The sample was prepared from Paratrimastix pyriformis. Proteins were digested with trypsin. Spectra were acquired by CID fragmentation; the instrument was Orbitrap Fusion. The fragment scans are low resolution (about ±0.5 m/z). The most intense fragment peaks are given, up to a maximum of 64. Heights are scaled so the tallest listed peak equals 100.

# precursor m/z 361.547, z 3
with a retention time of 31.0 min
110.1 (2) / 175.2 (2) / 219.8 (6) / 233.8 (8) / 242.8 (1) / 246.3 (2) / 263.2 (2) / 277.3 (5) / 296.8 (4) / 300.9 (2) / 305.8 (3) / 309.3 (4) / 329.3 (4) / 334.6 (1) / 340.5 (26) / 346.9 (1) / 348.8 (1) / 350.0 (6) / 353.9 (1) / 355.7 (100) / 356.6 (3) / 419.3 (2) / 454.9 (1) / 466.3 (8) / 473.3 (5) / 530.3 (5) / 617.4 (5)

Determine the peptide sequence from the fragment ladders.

The uncharged mass of the precursor at m/z 361.547 (3+) is 1081.619 Da.

With water plus a proton (19.018) as the starting point, the y ladder from the C-terminus reads:
y1 175.2: +156.2 = R
y? 473.3: +298.1 = an unassigned stretch
y? 530.3: +57.0 = G
y? 617.4: +87.1 = S
From the last y ion to the intact peptide (MH+): 465.2 = possibly H + V, after taking off the terminal +229.16 (order not shown)

The b-ion series, read from the N-terminus, with a start of 1.007 (one proton):
b1 329.3: +328.3 = V with the terminal +229.16
b2 466.3: +137.0 = H

So far the sequence reads [+229.1629]-VHSG(298.1 Da)R, with masses in place of the unread parts.

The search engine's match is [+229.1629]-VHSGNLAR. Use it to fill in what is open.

The gap of 298.1 is NLA, calculated 298.164.
Its calculated mass is 1081.620 Da, and the precursor gives 1081.619.

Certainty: 99%
Fragment matches: imm. H 110.1 | y1 175.2 | b2^2 233.8 | b3^2 277.3 | b4-H2O^2 296.8 | b4^2 305.8 | y6^2 309.3 | b1 329.3 | parent-H2O^3 355.7 | b6^2 419.3 | b2 466.3 | y4 473.3 | y5 530.3 | y6 617.4